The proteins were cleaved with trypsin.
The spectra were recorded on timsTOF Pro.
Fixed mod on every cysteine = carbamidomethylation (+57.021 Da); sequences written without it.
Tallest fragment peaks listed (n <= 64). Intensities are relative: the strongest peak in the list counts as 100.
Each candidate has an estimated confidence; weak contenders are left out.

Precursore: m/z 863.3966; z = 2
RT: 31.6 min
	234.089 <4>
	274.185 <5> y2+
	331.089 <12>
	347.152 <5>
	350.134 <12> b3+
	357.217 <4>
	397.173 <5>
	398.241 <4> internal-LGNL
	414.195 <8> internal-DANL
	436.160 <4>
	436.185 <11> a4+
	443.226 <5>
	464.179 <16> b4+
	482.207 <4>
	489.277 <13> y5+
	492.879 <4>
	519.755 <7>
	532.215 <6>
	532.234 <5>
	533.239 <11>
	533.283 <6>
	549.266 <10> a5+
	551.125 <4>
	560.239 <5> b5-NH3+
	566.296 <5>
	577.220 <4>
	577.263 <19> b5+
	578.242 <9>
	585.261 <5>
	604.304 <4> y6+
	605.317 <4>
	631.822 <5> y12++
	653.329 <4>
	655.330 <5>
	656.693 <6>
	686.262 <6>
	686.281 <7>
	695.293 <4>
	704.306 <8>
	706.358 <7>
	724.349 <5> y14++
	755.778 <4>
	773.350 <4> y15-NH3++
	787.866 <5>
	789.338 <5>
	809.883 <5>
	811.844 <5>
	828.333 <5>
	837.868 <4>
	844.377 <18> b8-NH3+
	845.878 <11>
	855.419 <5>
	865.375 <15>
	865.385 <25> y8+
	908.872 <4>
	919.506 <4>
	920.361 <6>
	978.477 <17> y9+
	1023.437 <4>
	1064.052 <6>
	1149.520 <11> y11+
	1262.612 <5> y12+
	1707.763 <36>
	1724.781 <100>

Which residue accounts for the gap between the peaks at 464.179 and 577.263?
With a residue mass of 113.084, leucine or isoleucine (L/I) matches the gap of 113.084.

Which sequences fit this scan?
YDANLGNLCTDGSAVR
Certainty: confident, 99%